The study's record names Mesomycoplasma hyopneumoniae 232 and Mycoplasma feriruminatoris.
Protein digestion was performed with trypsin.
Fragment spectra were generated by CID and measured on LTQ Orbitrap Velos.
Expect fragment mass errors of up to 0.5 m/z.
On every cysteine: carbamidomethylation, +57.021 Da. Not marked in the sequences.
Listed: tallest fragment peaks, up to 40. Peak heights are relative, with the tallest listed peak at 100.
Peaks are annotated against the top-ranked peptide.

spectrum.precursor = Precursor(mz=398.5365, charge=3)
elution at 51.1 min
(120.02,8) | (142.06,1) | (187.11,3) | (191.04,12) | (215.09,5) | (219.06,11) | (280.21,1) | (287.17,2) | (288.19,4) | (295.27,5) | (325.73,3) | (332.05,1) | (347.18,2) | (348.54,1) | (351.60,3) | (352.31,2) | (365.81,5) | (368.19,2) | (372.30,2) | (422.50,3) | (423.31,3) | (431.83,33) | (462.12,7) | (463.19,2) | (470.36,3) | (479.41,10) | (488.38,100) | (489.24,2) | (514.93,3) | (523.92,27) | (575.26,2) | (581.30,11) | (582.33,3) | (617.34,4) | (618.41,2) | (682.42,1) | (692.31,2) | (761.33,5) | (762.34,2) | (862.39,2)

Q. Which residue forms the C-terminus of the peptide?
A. Lysine, i.e. K.

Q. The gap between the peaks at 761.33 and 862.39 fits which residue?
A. The separation is 101.06, consistent with threonine (T) at residue mass 101.05.

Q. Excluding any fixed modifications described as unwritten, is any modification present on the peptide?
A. None to report.

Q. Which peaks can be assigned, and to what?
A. 191.04 a2 | 219.06 b2 | 372.30 y7-H2O(2+) | 431.83 y8(2+) | 479.41 y9-H2O(2+) | 488.38 y9(2+) | 514.93 y10-H2O(2+) | 523.92 y10(2+) | 617.34 b6-H2O | 618.41 b6-H2O M+1 | 761.33 y7 | 762.34 y7 M+1 | 862.39 y8

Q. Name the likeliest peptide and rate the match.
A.
1) FAITSDHAGFK	99%